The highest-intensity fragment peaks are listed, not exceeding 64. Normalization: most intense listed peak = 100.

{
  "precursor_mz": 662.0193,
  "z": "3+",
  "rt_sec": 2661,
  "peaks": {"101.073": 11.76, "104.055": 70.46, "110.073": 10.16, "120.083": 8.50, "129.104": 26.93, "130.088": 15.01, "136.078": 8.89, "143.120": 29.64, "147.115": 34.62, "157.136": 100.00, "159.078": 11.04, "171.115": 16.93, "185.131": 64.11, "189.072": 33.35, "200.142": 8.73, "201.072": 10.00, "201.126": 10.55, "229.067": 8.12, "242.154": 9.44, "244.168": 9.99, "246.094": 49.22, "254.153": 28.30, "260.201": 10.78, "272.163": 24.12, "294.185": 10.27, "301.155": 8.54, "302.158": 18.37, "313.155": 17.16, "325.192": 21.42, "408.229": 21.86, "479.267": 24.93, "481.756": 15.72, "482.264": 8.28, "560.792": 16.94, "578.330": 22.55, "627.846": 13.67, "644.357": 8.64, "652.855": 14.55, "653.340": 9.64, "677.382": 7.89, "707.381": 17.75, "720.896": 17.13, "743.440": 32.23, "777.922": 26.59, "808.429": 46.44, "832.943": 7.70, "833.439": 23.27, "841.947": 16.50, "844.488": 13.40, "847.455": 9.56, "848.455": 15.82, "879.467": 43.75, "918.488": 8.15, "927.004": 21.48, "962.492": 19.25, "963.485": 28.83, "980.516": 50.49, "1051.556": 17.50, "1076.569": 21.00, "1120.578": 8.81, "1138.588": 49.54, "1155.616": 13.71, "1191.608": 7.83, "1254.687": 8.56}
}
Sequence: MGLQNSVVSSHTPAELSVK - almost certain
Chemical formula: C84H142N24O29S
Calculated mass: 1983.0095 Da
Precursor error: +13.4 ppm
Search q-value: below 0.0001
Measured neutral mass: 1983.036 Da
Stretches of unproven order: S9-H11, P13-V18
Fragment annotation: 101.073 Imm-Q | 104.055 Imm-M | 110.073 Imm-H | 129.104 y1-H2O | 130.088 y1-NH3 | 147.115 y1 | 189.072 b2 | 301.155 NSV internal | 302.158 b3 | 627.846 y12++ | 677.382 y13++ | 720.896 y14++ | 743.440 y7 | 777.922 y15++ | 832.943 y16-H2O++ | 833.439 y16-NH3++ | 841.947 y16++ | 844.488 y8 | 918.488 y18-NH3++ | 927.004 y18++ | 1051.556 y10-NH3 | 1138.588 y11-NH3 | 1155.616 y11 | 1254.687 y12
Another precursor seems to contribute: ALSATATEVANFK [z=2] - 185.131 b2 | 272.163 b3 | 294.185 y2 | 408.229 y3 | 479.267 y4 | 707.381 y6 | 808.429 y7 | 879.467 y8 | 980.516 y9

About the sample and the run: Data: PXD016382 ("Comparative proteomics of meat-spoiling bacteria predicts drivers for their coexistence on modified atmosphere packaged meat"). Experimental condition: material: bacterial cells; medium: meat simulation medium; time: exponential growth phase. Digest: trypsin. The spectra come from Q Exactive HF-X, and fragmentation was by HCD.